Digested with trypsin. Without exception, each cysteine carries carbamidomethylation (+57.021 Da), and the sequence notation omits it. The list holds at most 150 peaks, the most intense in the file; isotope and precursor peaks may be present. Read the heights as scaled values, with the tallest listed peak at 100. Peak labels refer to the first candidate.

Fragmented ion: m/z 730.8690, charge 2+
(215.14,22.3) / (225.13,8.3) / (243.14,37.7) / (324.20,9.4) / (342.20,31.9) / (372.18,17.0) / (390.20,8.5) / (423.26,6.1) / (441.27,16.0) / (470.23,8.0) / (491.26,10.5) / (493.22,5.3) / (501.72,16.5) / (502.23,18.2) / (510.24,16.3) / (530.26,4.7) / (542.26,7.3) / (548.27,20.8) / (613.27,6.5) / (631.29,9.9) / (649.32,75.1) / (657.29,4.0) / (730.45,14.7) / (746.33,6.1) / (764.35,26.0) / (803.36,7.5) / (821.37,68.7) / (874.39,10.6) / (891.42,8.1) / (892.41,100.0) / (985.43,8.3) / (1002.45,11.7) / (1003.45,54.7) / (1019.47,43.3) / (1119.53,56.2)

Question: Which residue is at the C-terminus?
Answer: Lysine [K].

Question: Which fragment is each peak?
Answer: y3 = 390.20; y4 = 491.26; y5 = 548.27; y6 = 649.32; y7 = 764.35; y8 = 821.37; y9 = 892.41; y11 = 1119.53; b2 = 243.14; b3 = 342.20; b4 = 441.27; y5-H2O = 530.26; y7-H2O = 746.33; y8-H2O = 803.36; y9-H2O = 874.39; y10-H2O = 1002.45; y10-NH3 = 1003.45; y10-NH3++ = 502.23; b2-H2O = 225.13; b3-H2O = 324.20; b4-H2O = 423.26; a2 = 215.14

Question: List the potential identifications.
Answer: ELVVQAGN[Deamidated]TGTQDK 99%

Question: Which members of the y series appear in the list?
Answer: y3, y4, y5, y6, y7, y8, y9 and y11.

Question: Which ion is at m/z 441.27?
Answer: Peak m/z 441.27 -> b4: the first 4 residues (ELVV), charge 1+.

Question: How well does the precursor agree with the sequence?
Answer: Error in ppm: +5.5 (calculated m/z 730.8650).

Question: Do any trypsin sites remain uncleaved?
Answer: None were missed.